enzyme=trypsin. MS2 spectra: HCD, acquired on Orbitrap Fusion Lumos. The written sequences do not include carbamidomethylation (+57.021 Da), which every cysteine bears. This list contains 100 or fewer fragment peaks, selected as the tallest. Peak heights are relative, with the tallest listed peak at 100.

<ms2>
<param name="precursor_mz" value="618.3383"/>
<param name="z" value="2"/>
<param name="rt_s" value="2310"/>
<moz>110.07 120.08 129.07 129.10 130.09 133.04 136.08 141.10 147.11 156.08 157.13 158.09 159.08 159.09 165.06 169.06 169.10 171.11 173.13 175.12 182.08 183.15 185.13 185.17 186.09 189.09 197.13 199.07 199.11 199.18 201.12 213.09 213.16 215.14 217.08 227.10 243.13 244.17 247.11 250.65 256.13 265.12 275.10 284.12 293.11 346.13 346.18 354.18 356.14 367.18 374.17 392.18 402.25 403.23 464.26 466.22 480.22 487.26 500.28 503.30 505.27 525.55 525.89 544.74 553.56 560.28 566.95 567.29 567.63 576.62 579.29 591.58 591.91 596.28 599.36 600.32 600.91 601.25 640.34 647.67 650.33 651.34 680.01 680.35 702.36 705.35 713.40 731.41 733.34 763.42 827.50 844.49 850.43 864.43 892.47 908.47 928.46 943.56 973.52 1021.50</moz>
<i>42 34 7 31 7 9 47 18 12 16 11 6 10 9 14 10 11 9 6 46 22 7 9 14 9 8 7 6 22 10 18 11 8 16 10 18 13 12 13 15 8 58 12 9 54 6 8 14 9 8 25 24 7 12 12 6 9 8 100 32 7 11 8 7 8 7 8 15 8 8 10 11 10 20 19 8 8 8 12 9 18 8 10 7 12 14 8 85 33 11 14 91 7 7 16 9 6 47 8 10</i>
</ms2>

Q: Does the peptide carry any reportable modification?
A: The answer is no.

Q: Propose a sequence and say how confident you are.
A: EYVLIDTAGVR
ID confidence: 0.99

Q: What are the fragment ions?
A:
m/z 844.49: y8
m/z 731.41: y7
m/z 265.12: a2
m/z 293.11: b2
m/z 943.56: y9
m/z 136.08: imm. Y
m/z 175.12: y1
m/z 503.30: y5
m/z 374.17: b3-18
m/z 392.18: b3
m/z 275.10: b2-18
m/z 600.32: y6-18
m/z 713.40: y7-18
m/z 487.26: b4-18
m/z 402.25: y4
m/z 505.27: b4
m/z 158.09: y1-17

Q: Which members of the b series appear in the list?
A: b2, b3 and b4.

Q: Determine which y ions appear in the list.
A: y1, y4, y5, y7, y8 and y9.